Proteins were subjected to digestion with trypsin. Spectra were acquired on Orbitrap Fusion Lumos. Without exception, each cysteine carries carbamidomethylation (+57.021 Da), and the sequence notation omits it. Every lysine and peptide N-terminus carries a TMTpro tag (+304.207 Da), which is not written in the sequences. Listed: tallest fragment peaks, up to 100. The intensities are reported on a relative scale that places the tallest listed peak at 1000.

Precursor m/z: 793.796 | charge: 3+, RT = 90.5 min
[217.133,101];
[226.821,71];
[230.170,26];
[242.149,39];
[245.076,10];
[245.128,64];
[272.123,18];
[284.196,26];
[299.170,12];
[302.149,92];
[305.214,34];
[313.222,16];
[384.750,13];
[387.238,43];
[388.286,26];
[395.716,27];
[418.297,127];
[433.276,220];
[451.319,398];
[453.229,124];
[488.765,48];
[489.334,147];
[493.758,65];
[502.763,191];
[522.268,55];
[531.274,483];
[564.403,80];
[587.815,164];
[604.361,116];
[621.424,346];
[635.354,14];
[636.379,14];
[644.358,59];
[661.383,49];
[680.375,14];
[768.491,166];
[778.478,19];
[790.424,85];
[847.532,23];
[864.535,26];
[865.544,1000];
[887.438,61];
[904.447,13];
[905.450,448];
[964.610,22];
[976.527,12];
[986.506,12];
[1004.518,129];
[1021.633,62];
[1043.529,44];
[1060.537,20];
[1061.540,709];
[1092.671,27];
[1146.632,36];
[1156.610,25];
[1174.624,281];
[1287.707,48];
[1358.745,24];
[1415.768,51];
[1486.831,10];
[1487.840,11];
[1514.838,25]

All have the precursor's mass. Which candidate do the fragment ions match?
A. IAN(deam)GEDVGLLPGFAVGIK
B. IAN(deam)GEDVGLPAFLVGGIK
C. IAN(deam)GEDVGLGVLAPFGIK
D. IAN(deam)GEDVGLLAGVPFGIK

D. Matched ions (b and y): 14 for A, 12 for B, 17 for C and 23 for D.

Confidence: 0.99
Matched peaks: 451.32 = y1+, 564.40 = y2+, 621.42 = y3+, 768.49 = y4+, 384.75 = y4++, 865.54 = y5+, 433.28 = y5++, 964.61 = y6+, 1021.63 = y7+, 1092.67 = y8+, 418.30 = b1+, 489.33 = b2+, 604.36 = b3+, 661.38 = b4+, 790.42 = b5+, 905.45 = b6+, 1004.52 = b7+, 1061.54 = b8+, 1174.62 = b9+, 1287.71 = b10+, 1358.75 = b11+, 1415.77 = b12+, 1514.84 = b13+, 644.36 = b4-NH3+, 887.44 = b6-H2O+, 986.51 = b7-H2O+, 1043.53 = b8-H2O+, 1156.61 = b9-H2O+, 976.53 = a7+, 1146.63 = a9+, 1486.83 = a13+, 217.13 = PF-CO internal, 242.15 = LAG internal, 245.08 = ED internal, 245.13 = PF internal, 272.12 = DVG internal, 284.20 = GLL internal, 302.15 = PFG internal, 305.21 = tag ion, 1487.84 = a13+ isotope